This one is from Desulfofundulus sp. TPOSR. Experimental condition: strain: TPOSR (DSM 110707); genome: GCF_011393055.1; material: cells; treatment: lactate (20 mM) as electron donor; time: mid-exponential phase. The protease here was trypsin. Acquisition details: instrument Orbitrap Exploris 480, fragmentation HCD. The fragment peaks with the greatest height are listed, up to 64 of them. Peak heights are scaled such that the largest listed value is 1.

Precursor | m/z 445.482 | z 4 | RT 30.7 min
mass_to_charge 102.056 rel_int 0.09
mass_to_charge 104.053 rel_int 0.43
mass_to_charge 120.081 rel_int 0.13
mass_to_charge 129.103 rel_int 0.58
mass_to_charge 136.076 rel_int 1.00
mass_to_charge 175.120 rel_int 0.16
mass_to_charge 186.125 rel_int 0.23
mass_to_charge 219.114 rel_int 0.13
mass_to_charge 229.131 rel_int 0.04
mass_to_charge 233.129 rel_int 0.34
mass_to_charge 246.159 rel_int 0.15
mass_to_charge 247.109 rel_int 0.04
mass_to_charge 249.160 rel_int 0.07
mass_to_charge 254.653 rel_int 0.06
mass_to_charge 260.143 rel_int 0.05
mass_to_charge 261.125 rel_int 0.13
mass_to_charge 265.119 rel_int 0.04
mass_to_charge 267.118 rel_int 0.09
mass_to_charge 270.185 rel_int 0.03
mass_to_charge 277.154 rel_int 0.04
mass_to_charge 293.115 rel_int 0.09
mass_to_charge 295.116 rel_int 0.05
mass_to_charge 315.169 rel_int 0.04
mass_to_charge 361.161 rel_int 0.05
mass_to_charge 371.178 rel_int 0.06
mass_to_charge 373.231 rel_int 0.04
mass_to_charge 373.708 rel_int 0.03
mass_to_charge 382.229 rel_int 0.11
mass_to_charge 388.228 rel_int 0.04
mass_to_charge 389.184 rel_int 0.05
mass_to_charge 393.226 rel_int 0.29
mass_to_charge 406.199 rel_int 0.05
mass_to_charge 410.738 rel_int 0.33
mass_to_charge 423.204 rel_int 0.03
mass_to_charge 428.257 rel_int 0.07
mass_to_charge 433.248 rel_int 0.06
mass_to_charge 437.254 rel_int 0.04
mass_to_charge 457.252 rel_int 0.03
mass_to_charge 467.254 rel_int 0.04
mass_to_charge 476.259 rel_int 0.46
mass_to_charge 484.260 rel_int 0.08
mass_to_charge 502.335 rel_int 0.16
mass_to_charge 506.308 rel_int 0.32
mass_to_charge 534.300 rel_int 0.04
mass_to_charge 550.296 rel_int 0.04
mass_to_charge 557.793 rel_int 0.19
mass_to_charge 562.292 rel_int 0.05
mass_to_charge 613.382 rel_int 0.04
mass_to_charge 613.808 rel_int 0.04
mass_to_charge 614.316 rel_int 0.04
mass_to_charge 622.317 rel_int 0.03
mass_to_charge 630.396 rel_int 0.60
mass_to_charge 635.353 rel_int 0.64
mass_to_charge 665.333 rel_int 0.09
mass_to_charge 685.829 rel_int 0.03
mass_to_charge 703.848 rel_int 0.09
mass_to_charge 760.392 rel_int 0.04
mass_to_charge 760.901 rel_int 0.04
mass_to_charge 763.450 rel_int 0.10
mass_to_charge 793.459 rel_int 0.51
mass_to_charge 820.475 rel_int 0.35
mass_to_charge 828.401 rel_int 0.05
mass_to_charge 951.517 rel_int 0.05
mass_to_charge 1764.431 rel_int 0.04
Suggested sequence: MKLYEYMGKELFAR (confidence 99%)
Chemical formula: C82H127N19O21S2 | Explained intensity: 66% | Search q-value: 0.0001 | Precursor neutral mass: 1777.899 Da
Peaks accounted for: [(175.120, "y1"), (246.159, "y2"), (393.226, "y3"), (506.308, "y4"), (635.353, "y5"), (763.450, "y6"), (382.229, "y6(2+)"), (820.475, "y7"), (410.738, "y7(2+)"), (951.517, "y8"), (476.259, "y8(2+)"), (557.793, "y9(2+)"), (622.317, "y10(2+)"), (703.848, "y11(2+)"), (760.392, "y12(2+)"), (260.143, "b2"), (373.231, "b3"), (665.333, "b5"), (828.401, "b6"), (229.131, "y2-NH3"), (373.708, "y6-NH3(2+)"), (467.254, "y8-H2O(2+)"), (613.808, "y10-NH3(2+)"), (406.199, "b6-NH3(2+)"), (186.125, "internal-GK"), (219.114, "internal-FA"), (249.160, "internal-LY-CO"), (265.119, "internal-YE-CO"), (267.118, "internal-YM-CO"), (277.154, "internal-LY"), (293.115, "internal-YE"), (295.116, "internal-YM"), (315.169, "internal-GKE"), (102.056, "E immonium"), (104.053, "M immonium"), (120.081, "F immonium"), (136.076, "Y immonium"), (614.316, "y10-NH3(2+) 13C")]